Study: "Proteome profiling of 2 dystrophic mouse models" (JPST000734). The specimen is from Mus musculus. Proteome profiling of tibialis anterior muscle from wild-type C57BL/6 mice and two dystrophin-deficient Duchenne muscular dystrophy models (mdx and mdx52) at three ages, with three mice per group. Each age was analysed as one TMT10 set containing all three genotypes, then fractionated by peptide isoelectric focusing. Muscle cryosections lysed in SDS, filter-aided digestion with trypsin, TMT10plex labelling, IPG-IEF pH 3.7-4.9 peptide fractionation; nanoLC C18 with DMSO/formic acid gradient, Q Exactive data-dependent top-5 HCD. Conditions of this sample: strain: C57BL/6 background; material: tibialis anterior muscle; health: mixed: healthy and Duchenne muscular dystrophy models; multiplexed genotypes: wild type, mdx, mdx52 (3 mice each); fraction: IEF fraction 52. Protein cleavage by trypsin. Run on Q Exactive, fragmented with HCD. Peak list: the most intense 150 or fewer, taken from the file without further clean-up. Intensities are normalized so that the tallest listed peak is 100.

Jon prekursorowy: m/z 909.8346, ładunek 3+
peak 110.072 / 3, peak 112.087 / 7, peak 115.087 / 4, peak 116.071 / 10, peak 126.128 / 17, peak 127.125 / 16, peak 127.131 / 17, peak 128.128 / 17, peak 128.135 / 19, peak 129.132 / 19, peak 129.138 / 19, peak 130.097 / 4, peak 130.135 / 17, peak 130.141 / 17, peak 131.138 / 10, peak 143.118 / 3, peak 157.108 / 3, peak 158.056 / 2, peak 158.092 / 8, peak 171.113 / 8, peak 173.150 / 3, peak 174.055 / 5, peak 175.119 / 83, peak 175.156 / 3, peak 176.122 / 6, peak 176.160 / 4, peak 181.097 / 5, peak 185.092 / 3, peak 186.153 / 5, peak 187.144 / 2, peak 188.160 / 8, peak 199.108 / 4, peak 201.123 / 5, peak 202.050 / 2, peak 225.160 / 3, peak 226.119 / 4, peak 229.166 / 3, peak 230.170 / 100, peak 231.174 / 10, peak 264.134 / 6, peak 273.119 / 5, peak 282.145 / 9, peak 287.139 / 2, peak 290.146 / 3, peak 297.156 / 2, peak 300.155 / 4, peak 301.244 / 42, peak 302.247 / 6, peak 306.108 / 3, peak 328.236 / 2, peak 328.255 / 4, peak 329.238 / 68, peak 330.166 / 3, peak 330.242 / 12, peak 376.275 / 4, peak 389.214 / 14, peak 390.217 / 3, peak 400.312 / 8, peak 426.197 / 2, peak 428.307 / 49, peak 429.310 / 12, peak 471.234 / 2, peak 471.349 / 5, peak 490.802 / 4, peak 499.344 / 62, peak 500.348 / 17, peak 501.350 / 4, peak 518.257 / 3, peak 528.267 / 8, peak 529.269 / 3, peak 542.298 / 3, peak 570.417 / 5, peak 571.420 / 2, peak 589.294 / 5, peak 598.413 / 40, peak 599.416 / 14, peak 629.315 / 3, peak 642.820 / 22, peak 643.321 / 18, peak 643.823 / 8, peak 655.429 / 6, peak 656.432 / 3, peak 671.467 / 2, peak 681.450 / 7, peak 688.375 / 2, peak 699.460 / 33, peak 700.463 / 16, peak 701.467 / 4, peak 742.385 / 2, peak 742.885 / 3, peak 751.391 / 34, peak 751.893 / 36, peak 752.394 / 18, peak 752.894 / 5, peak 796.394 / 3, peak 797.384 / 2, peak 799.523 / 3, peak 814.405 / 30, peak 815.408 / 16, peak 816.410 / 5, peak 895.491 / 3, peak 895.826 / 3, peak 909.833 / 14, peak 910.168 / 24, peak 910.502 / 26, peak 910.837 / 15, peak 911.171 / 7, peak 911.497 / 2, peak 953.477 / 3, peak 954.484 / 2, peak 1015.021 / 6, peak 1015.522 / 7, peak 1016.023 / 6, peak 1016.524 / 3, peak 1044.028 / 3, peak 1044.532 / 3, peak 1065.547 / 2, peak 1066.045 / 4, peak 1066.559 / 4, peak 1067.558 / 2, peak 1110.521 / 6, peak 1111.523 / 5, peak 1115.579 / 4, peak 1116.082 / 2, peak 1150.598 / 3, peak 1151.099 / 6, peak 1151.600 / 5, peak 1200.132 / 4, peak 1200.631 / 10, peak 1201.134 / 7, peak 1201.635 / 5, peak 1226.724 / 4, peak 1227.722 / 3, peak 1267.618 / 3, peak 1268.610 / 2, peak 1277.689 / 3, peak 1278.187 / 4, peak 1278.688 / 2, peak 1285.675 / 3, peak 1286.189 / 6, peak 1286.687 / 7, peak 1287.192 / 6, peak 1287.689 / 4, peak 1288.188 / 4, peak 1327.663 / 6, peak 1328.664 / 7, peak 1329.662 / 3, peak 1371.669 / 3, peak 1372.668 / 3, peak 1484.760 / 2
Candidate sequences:
1) [+229.1629]-VVAVTPTTLDLSW[+31.9898]LRPQAEVDR (confidence 0.85)
2) something unlisted (confidence 0.15)
Modifications: a TMT 6/10/11-plex tag on the N-terminus and dioxidation on W13; Theoretical neutral mass: 2726.4806 Da; Explained intensity: 86%; Bonds covered: 13 of 21; Precursor neutral mass: 2726.482 Da; Residues the ladder does not order: P6-D10, L11-W13, L14-R15, P16-Q17
Fragment ions: 112.087 imm(R-NH3); 126.128 reporter; 127.125 reporter; 127.131 reporter; 128.128 reporter; 128.135 reporter; 129.132 reporter; 129.138 reporter; 130.135 reporter; 130.141 reporter; 131.138 reporter; 143.118 internal VA-CO; 157.108 y_1-H2O; 158.092 y_1-NH3; 171.113 internal VA; 175.119 y_1; 176.122 y_1 iso1; 181.097 internal TP-H2O; 199.108 internal TP; 201.123 internal VT; 226.119 internal PQ; 230.170 cleaved tag; 231.174 cleaved tag iso1; 273.119 y_2-NH3; 282.145 internal TPT-H2O; 290.146 y_2; 297.156 internal PQA; 300.155 internal TPT; 301.244 a_1; 302.247 a_1 iso1; 306.108 internal SW[+31.9898]; 329.238 b_1; 330.166 internal TLD; 330.242 b_1 iso1; 389.214 y_3; 390.217 y_3 iso1; 400.312 a_2; 426.197 internal PQAE; 428.307 b_2; 429.310 b_2 iso1; 471.349 a_3; 499.344 b_3; 500.348 b_3 iso1; 501.350 b_3 iso2; 518.257 y_4; 528.267 internal PTTLD; 529.269 internal PTTLD iso1; 542.298 y_9++; 570.417 a_4; 571.420 a_4 iso1; 589.294 y_5; 598.413 b_4; 599.416 b_4 iso1; 642.820 y_10-NH3++; 643.321 y_10-NH3++ iso1; 643.823 y_10-NH3++ iso2; 671.467 a_5; 681.450 b_5-H2O; 699.460 b_5; 700.463 b_5 iso1; 701.467 b_5 iso2; 742.385 y_12-H2O++; 742.885 y_12-NH3++; 751.391 y_12++; 751.893 y_12++ iso1; 752.394 y_12++ iso2; 752.894 y_12++ iso3; 796.394 y_7-H2O; 797.384 y_7-NH3; 814.405 y_7; 815.408 y_7 iso1; 816.410 y_7 iso2; 909.833 prec+++; 910.168 prec+++ iso1; 910.502 prec+++ iso2; 910.837 prec+++ iso3; 953.477 y_8-NH3; 954.484 y_8-NH3 iso1; 1015.021 y_17++; 1015.522 y_17++ iso1; 1016.023 y_17++ iso2; 1016.524 y_17++ iso3; 1065.547 y_18++; 1066.045 y_18++ iso1; 1066.559 y_9-NH3; 1067.558 y_9-NH3 iso1; 1150.598 y_20++; 1151.099 y_20++ iso1; 1151.600 y_20++ iso2; 1200.132 y_21++; 1200.631 y_21++ iso1; 1201.134 y_21++ iso2; 1201.635 y_21++ iso3; 1226.724 b_10; 1227.722 b_10 iso1; 1371.669 y_11-NH3; 1372.668 y_11-NH3 iso1; 1484.760 y_12-NH3